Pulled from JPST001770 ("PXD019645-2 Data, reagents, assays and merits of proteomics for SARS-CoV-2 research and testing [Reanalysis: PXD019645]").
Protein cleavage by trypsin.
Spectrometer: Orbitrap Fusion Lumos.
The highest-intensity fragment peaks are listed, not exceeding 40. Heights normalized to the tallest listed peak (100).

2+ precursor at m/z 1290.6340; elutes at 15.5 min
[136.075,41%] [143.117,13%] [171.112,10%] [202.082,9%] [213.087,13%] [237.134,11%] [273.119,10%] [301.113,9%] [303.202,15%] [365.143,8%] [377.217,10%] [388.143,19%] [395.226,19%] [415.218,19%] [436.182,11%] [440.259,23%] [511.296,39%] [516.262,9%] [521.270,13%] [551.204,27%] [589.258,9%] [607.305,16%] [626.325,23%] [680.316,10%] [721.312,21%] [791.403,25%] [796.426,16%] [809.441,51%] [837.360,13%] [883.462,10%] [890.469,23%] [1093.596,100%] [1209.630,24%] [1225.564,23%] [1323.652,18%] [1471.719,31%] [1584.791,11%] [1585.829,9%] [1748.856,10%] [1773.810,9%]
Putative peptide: AVYSNADIYLFDDPLSAVDAHVGK (confidence 90%)
Modifications: none; Calculated monoisotopic mass: 2579.2544 Da; Precursor mass error: -0.4 ppm; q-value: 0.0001
Interpreted peaks: 303.202 y3, 440.259 y4, 511.296 y5, 626.325 y6, 796.426 y8, 883.462 y9, 1093.596 y11, 1323.652 y13, 171.112 b2, 721.312 b7, 589.258 b6-NH3, 143.117 a2, 202.082 int SN, 213.087 int DP, 237.134 int HV, 273.119 int SNA, 301.113 int NAD, 365.143 int YSN, 388.143 int SNAD, 436.182 int YSNA, 136.075 immonium Y